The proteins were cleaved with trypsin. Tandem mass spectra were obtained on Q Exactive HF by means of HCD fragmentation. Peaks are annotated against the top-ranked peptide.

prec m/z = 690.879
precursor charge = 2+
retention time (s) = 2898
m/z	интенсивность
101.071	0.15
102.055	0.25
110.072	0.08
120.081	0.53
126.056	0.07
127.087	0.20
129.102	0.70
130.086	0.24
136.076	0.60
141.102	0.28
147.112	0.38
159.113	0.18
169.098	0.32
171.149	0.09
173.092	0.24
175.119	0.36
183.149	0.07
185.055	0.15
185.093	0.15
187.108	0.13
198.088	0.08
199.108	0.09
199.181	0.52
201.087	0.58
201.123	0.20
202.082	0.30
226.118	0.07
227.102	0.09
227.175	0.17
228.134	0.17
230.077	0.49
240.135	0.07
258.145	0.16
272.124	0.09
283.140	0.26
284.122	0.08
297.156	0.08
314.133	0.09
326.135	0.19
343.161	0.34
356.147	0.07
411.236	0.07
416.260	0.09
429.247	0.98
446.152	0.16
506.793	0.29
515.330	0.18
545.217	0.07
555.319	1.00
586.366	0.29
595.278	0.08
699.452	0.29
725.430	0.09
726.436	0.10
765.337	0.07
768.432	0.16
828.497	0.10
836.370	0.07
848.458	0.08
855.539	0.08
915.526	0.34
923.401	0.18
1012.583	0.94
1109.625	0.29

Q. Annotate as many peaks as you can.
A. 175.119 -> y1; 416.260 -> y4; 515.330 -> y5; 586.366 -> y6; 699.452 -> y7; 828.497 -> y8; 915.526 -> y9; 1012.583 -> y10; 506.793 -> y10++; 1109.625 -> y11; 555.319 -> y11++; 201.087 -> b2; 272.124 -> b3; 173.092 -> a2; 314.133 -> int(PSE); 102.055 -> E immonium

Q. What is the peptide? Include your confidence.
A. AEAPPSELAVAVAR - 99%
Probable second peptide in the scan: NDLLSAC[Carbamidomethyl]QGSWK, 2+, precursor 689.83. Ions: 147.112 -> y1; 230.077 -> b2; 343.161 -> b3; 765.337 -> y6; 836.370 -> y7; 923.401 -> y8